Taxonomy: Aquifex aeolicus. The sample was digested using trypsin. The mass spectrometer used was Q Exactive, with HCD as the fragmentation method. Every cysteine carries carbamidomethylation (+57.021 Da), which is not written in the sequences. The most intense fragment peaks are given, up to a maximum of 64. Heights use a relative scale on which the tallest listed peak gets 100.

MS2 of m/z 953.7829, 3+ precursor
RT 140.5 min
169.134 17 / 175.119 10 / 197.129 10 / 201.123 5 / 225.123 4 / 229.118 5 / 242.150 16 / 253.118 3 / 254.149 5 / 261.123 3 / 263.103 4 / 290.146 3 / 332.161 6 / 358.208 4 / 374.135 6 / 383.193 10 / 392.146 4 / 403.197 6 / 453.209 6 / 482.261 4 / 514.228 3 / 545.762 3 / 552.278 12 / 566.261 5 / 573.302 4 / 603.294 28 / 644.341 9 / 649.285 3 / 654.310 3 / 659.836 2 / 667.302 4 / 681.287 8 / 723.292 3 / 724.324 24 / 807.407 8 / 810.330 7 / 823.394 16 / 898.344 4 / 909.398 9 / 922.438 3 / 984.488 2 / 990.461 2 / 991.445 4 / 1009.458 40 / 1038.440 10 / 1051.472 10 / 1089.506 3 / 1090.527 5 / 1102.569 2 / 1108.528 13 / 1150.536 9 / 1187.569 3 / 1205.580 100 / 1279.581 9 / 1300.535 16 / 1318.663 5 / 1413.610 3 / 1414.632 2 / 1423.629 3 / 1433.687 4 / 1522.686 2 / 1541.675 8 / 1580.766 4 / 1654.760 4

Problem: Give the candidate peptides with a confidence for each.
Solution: LQPYAAYDEVEFDIPVGEVGDVYDR [0.99]

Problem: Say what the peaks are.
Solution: y1 175.119, y2 290.146, y3 453.209, y4 552.278, y5 667.302, y6 724.324, y7 823.394, y9 1009.458, y10 1108.528, y11 1205.580, y11^2 603.294, y12 1318.663, y12^2 659.836, y13 1433.687, y14 1580.766, b2 242.150, b5 573.302, b6 644.341, b7 807.407, b8 922.438, b9 1051.472, b10 1150.536, b11 1279.581, b13 1541.675, b14 1654.760, y7-18^2 403.197, y9-18 991.445, y10-18^2 545.762, y11-18 1187.569, b2-17 225.123, internal PV-28 169.134, internal PV 197.129, internal EV-28 201.123, internal EV 229.118, internal PVG 254.149, internal PY 261.123, internal FD 263.103, internal PYA 332.161, internal EFD-18 374.135, internal PVGE 383.193, internal EFD 392.146, internal PVGEV 482.261, internal PYAAY 566.261, internal PYAAYD 681.287

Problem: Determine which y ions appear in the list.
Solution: y1, y2, y3, y4, y5, y6, y7, y9, y10, y11, y12, y13 and y14.

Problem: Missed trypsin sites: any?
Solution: Missed sites: 0.